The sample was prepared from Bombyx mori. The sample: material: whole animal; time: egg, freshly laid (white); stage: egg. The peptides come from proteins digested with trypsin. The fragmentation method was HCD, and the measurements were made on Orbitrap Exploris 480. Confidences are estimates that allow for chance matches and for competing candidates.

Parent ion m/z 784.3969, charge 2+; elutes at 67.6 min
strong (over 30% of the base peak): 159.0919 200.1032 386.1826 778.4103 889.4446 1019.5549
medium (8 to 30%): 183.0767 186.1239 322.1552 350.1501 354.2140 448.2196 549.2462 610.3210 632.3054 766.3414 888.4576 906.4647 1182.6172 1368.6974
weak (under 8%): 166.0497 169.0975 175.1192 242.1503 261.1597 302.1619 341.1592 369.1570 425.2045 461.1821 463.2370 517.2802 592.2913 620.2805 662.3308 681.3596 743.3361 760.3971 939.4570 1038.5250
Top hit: AQWYLQPAK[+57.0215]YDK [85%]
Theoretical neutral mass: 1566.7831 Da
Mass error: -2.4 ppm
Explained intensity: 85%
Bond coverage: 8 of 11
Neutral mass: 1566.779 Da
Identified fragments: 159.0919 -> imm(W), 169.0975 -> int PA, 183.0767 -> b2-NH3, 200.1032 -> b2, 242.1503 -> int LQ, 322.1552 -> int WY-CO, 350.1501 -> int WY, 354.2140 -> int PAK[+57.0215], 369.1570 -> b3-NH3, 386.1826 -> b3, 425.2045 -> y3, 463.2370 -> int WYL, 517.2802 -> int PAK[+57.0215]Y, 549.2462 -> b4, 610.3210 -> y4, 632.3054 -> int PAK[+57.0215]YD, 662.3308 -> b5, 681.3596 -> y5, 760.3971 -> y6-H2O, 778.4103 -> y6, 888.4576 -> y7-H2O, 889.4446 -> y7-NH3, 906.4647 -> y7, 1019.5549 -> y8, 1182.6172 -> y9, 1368.6974 -> y10